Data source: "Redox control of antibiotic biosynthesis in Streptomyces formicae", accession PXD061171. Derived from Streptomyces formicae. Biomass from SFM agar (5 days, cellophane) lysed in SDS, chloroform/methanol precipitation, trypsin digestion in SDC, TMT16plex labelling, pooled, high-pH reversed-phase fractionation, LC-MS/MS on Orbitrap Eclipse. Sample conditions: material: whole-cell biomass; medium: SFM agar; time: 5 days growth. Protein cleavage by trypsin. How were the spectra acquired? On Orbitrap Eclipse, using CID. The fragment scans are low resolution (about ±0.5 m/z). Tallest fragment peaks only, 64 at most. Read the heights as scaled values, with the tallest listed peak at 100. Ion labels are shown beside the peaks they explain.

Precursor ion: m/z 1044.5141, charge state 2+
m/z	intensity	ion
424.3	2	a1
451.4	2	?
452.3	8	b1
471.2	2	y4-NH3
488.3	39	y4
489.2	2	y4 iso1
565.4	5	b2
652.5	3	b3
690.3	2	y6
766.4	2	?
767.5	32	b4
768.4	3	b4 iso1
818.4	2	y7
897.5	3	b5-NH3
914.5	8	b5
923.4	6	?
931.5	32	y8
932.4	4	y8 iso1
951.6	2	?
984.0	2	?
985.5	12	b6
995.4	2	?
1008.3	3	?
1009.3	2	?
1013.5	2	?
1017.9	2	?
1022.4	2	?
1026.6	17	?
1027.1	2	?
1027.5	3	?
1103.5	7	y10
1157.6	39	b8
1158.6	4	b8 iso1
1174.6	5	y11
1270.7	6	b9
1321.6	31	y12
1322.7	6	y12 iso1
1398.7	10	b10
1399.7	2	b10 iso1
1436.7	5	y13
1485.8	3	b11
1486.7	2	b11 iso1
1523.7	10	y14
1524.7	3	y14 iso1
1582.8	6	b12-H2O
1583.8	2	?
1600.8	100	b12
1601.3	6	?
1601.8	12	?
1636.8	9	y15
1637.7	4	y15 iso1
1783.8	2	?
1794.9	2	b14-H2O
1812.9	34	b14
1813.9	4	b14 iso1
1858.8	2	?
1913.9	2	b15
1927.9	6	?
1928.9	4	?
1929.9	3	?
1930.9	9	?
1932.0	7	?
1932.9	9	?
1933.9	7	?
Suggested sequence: [TMTpro]-FLSDFAGDLQSDPDTR, 99%
Elemental formula: C85[13C]7H139N21[15N]2O32
Calculated mass: 2087.0132 Da
Precursor error: +0.2 ppm
Intensity explained: 80%
Bonds covered: 13 of 15
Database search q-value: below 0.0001
Protein's organism: Streptomyces formicae